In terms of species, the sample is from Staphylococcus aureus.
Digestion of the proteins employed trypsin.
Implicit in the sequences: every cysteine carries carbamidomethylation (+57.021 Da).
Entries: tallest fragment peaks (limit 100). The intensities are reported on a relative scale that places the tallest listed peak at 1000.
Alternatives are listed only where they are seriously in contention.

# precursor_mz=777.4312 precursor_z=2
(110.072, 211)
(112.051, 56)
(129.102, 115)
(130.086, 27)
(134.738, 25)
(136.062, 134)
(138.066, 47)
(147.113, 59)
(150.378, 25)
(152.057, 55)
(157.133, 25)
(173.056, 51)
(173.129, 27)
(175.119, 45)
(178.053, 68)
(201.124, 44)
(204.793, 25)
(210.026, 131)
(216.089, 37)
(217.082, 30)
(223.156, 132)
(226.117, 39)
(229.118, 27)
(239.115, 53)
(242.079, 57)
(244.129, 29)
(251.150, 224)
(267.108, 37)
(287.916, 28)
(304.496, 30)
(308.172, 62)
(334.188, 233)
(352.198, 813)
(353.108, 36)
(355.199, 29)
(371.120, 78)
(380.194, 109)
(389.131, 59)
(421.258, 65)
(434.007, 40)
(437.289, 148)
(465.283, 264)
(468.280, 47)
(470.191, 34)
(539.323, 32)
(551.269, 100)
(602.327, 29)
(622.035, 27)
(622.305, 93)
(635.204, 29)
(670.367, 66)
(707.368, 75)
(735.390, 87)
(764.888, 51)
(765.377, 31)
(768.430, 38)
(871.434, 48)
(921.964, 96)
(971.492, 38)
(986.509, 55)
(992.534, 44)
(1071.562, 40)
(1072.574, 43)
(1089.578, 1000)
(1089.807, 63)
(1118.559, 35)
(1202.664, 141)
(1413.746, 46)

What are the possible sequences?
ITHLPTGVIATSSEK
Certainty: 99%

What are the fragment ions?
147.113 [y1], 551.269 [y5], 622.305 [y6], 735.390 [y7], 992.534 [y10], 1089.578 [y11], 1202.664 [y12], 670.367 [y13++], 352.198 [b3], 465.283 [b4], 129.102 [y1-H2O], 130.086 [y1-NH3], 1071.562 [y11-H2O], 334.188 [b3-H2O], 437.289 [a4], 768.430 [prec-H2O++], 217.082 [internal-SE], 223.156 [internal-HL-CO], 239.115 [internal-TH], 251.150 [internal-HL], 355.199 [internal-PTGV], 468.280 [internal-PTGVI], 539.323 [internal-PTGVIA], 110.072 [imm. H], 1072.574 [y11-H2O M+1]

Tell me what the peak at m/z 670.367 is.
The m/z 670.367 peak is y13++, meaning the last 13 residues (HLPTGVIATSSEK), charge 2+.